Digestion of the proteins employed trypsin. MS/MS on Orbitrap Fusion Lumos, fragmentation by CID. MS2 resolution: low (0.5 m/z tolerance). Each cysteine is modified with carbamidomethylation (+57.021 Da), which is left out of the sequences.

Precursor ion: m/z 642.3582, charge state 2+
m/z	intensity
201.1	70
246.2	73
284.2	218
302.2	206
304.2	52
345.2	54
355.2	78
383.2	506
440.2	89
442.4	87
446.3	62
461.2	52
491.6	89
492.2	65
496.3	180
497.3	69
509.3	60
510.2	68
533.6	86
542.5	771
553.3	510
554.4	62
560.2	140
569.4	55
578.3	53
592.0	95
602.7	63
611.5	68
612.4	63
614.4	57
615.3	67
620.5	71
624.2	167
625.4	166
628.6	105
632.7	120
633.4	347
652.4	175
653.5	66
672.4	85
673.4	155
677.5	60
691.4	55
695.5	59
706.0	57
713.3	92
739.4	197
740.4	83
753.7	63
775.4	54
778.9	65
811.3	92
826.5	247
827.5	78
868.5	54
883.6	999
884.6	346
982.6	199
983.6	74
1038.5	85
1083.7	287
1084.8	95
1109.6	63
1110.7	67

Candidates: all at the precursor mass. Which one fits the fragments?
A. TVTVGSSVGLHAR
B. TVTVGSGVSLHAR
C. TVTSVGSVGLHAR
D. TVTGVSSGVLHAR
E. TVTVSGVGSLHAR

Candidate A, TVTVGSSVGLHAR.

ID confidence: very high
Fragment assignments: 883.6 = y9 | 542.5 = y11^2 | 553.3 = y5 | 383.2 = y3 | 633.4 = precursor-18^2 | 884.6 = y9+i | 1083.7 = y11 | 826.5 = y8 | 284.2 = b3-18 | 302.2 = b3 | 982.6 = y10 | 739.4 = y7 | 496.3 = y4 | 652.4 = y6 | 592.0 = y12^2 | 1084.8 = y11+i | 713.3 = b8-18 | 440.2 = b5-18 | 442.4 = y9^2 | 533.6 = y11-18^2 | 1038.5 = b11 | 740.4 = y7+i | 827.5 = y8+i | 983.6 = y10+i | 246.2 = y2 | 201.1 = b2 | 497.3 = y4+i | 653.5 = y6+i | 1109.6 = b12 | 554.4 = y5+i | 614.4 = b7-18